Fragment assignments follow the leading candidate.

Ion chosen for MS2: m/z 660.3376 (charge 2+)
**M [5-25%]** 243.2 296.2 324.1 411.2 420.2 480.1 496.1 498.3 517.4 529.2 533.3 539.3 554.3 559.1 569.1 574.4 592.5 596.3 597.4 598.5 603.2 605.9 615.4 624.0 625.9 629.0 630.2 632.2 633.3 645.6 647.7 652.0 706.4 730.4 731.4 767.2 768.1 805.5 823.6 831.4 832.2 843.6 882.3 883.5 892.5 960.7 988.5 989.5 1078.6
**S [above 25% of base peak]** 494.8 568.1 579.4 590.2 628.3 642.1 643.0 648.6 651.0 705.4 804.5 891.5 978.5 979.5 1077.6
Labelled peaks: 420.2 y4 | 533.3 y5 | 590.2 y6 | 705.4 y7 | 804.5 y8 | 891.5 y9 | 978.5 y10 | 1077.6 y11 | 539.3 y11^2 | 243.2 b2 | 615.4 b6 | 730.4 b7 | 411.2 b4-H2O | 498.3 b5-H2O | 597.4 b6-H2O | 651.0 precursor-H2O^2 | 706.4 y7 M+1 | 805.5 y8 M+1 | 892.5 y9 M+1 | 979.5 y10 M+1 | 1078.6 y11 M+1
Leading candidate: ELVSSVN[+0.9840]GLDASK
Certainty: almost certain, 99%
Modified residues: deamidation on N7 | Chemical formula: C55H94N14O23 | Theoretical neutral mass: 1318.6616 Da | Mass error: -0.7 ppm | Bonds covered: 8 of 12 | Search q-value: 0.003 | Observed mass: 1318.661 Da | Residues whose order the peaks leave open: E1-L2, D10-K13

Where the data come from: Proteins were digested with trypsin. Mass spectrometer: LTQ Orbitrap Velos. Fragmentation method: CID. Fragments were measured at unit resolution, so match them within 0.5 m/z.